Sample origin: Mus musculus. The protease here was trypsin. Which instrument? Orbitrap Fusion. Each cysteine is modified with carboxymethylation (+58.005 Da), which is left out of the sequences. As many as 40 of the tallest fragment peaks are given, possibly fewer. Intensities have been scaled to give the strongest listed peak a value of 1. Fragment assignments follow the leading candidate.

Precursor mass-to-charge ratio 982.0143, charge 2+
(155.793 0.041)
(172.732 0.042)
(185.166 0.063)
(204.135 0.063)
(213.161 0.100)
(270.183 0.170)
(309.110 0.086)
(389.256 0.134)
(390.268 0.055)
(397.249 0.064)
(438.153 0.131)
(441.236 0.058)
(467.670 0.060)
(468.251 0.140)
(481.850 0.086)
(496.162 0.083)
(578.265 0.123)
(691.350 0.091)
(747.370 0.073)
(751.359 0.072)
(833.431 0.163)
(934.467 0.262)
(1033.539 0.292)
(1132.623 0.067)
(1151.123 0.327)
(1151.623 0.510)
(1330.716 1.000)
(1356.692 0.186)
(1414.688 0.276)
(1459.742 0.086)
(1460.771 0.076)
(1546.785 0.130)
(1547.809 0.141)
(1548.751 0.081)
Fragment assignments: y(2) (204.14); y(5) (578.27); y(6) (691.35); y(8) (833.43); y(9) (934.47); y(10) (1033.54); y(11) (1132.62); y(13) (1330.72); y(14) (1459.74); y(15) (1546.79); b(2) (213.16); b(3) (270.18); a(2) (185.17); PTVV internal (397.25)
First choice: VLGFSEPTVVTAALNCVGK - confident
Modifications: only the fixed ones
Molecular formula: C87H143N21O28S
Calculated monoisotopic mass: 1962.0132 Da
Mass error: +0.4 ppm
Intensity explained: 50%
Protein: U4/U6 small nuclear ribonucleoprotein Prp3 (Prpf3, Q922U1)
Location: 22-40
Protein's organism: Mus musculus